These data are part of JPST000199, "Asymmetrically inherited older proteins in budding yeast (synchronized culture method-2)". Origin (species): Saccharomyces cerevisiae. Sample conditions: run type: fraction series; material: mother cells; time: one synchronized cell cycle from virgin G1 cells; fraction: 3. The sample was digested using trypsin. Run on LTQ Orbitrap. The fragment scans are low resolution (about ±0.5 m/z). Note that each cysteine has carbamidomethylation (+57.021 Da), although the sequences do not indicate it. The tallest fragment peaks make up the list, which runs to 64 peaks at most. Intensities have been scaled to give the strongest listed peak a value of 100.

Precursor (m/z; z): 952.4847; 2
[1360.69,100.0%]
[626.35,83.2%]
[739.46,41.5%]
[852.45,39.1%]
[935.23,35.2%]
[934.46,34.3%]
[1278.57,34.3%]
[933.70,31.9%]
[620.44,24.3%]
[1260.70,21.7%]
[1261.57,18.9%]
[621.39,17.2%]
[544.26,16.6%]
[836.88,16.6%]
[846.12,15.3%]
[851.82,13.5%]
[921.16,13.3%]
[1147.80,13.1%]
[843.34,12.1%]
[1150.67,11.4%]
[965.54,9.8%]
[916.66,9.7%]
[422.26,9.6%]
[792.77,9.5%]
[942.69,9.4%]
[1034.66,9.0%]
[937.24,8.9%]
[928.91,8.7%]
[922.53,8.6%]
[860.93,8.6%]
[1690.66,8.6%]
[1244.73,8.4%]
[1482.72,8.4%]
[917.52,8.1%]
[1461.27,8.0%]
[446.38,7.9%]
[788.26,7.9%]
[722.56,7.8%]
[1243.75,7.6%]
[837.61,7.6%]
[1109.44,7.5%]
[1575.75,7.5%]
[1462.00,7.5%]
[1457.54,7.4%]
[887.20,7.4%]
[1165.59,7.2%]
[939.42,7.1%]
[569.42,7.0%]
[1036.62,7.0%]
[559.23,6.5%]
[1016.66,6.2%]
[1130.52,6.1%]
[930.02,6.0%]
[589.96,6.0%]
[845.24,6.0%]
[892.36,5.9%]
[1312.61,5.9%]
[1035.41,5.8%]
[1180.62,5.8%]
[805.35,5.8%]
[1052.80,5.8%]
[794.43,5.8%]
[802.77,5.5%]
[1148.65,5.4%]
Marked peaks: y_3+ at 422.26 | y_4+ at 569.42 | y_5+ at 626.35 | y_6+ at 739.46 | y_7+ at 852.45 | y_8+ at 965.54 | y_9+ at 1036.62 | y_10+ at 1150.67 | y_12+ at 1360.69 | y_13+ at 1462.00 | y_14+ at 1575.75 | y_15+ at 1690.66 | y_15++ at 846.12 | b_5+ at 544.26 | b_9+ at 939.42 | b_10+ at 1052.80 | b_11+ at 1165.59 | b_12+ at 1278.57 | b_14+ at 1482.72 | b_9-NH3+ at 922.53 | b_10-H2O+ at 1034.66 | b_10-NH3+ at 1035.41 | b_11-H2O+ at 1147.80 | b_12-H2O+ at 1260.70 | b_12-H2O+ 13C at 1261.57
First choice: NVDNTPLNALLLGFCDK
Confidence: very high
Mods: only the fixed ones
Calculated mass: 1902.9509 Da
Error: +2.0 ppm
Intensity explained: 55%
Backbone bonds with an ion: 12 of 16
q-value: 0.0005